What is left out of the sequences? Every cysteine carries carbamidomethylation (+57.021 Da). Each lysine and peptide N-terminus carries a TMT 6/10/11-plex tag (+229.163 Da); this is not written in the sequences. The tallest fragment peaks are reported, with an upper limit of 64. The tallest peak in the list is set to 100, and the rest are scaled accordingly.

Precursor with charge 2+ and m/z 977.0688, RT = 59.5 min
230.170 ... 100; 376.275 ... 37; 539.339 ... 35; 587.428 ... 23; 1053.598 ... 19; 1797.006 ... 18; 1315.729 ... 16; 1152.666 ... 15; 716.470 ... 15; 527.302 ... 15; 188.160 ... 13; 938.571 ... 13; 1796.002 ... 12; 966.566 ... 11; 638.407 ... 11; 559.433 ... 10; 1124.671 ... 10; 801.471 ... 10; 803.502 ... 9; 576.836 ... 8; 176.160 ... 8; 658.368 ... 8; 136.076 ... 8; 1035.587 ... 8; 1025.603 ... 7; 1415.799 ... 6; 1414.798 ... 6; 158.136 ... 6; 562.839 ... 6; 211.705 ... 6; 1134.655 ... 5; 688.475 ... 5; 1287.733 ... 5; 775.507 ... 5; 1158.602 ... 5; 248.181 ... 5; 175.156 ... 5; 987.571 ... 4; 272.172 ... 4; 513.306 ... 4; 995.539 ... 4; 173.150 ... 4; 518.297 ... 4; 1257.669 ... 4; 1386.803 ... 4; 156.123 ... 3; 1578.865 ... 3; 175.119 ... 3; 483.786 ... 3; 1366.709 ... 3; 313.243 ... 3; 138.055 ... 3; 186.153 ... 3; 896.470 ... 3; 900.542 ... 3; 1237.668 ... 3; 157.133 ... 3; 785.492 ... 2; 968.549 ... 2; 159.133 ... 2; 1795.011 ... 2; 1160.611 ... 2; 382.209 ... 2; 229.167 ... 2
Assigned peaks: 376.275 y1 +K, 539.339 y2 +Y, 638.407 y3 +V, 801.471 y4 +Y, 900.542 y5 +V, 987.571 y6 +S, 1237.668 y8 +SY, 1366.709 y9 +E, 587.428 b1 +K, 716.470 b2 +E, 803.502 b3 +S, 966.566 b4 +Y, 1053.598 b5 +S, 527.302 b5^2, 1152.666 b6 +V, 576.836 b6^2, 1315.729 b7 +Y, 658.368 b7^2, 1414.798 b8 +V, 785.492 b3-H2O, 1035.587 b5-H2O, 518.297 b5-H2O^2, 1134.655 b6-H2O, 559.433 a1, 688.475 a2, 775.507 a3, 938.571 a4, 1025.603 a5, 1124.671 a6, 1287.733 a7, 1386.803 a8, 968.549 parent-NH3^2, 136.076 immonium Y, 230.170 tag ion, 1415.799 b8+i
Candidate sequences:
#1 KESYSVYVYK, confident, 99%
PTMs: only the fixed ones | Mass error: +0.2 ppm | Share of listed intensity explained: 76% | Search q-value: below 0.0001 | Observed mass: 1952.123 Da

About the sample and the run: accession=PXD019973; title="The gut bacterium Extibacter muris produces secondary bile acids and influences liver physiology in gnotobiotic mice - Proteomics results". This one is from Mus musculus. Conditions of this sample: material: liver. The digestion used trypsin. Acquired on Q Exactive HF.